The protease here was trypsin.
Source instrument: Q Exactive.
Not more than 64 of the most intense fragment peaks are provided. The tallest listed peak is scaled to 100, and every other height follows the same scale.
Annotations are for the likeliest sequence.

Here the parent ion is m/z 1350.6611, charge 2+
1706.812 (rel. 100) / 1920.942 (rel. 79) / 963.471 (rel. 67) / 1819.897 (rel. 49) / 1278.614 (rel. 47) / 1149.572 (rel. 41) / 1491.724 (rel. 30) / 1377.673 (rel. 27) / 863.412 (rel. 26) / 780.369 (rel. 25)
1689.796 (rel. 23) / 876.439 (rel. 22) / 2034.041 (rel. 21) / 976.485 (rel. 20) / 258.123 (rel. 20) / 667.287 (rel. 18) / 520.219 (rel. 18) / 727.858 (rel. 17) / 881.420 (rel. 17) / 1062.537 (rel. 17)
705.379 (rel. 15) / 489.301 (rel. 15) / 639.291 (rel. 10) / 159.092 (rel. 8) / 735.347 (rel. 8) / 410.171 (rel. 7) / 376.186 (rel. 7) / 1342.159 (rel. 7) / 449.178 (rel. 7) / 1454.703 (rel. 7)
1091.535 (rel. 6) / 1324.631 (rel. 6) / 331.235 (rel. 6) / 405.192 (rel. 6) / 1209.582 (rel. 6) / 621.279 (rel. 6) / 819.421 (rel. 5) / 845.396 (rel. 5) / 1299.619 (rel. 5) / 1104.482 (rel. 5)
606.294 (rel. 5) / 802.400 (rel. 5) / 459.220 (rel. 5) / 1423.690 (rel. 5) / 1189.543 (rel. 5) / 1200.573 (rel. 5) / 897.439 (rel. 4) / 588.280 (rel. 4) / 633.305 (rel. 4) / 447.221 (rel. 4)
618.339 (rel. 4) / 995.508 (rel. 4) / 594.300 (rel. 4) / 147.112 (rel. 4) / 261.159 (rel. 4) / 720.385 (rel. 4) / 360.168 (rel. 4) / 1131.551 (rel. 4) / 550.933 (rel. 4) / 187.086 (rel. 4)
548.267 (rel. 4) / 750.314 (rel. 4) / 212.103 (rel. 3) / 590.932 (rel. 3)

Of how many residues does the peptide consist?
Number of residues: 25.

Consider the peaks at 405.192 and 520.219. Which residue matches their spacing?
The two peaks differ by 115.027; this matches aspartate (D), residue mass 115.027.

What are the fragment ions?
- 147.112: y1
- 159.092: immonium W
- 258.123: b2
- 261.159: internal FL
- 331.235: y3
- 376.186: internal DFL
- 405.192: b3
- 410.171: internal FDF
- 449.178: internal WFD
- 489.301: y5
- 520.219: b4
- 618.339: y6
- 639.291: a5
- 667.287: b5
- 705.379: y7
- 780.369: b6
- 802.400: y8-NH3
- 819.421: y8
- 845.396: y17-NH3++
- 863.412: b7-H2O
- 876.439: y9
- 881.420: b7
- 963.471: y10
- 976.485: b8-H2O
- 1062.537: y11
- 1131.551: y12-H2O
- 1149.572: y12
- 1209.582: b10
- 1278.614: y13
- 1342.159: parent-NH3++
- 1377.673: y14
- 1491.724: y15
- 1689.796: y17-NH3
- 1706.812: y17
- 1819.897: y18
- 1920.942: y19
- 2034.041: y20

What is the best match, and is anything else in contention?
AWFDFLTLNTNVESVSGNSEGTAIK
Reliability: 99%

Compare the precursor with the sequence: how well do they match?
The theoretical m/z is 1350.6612, which gives an error of -0.1 ppm.

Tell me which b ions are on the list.
b2, b3, b4, b5, b6, b7 and b10.

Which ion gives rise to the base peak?
m/z 1706.812 is assigned as y17, that is, the last 17 residues (NTNVESVSGNSEGTAIK), charge 1+.

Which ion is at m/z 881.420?
m/z 881.420, ion b7, the first 7 residues (AWFDFLT), charge 1+.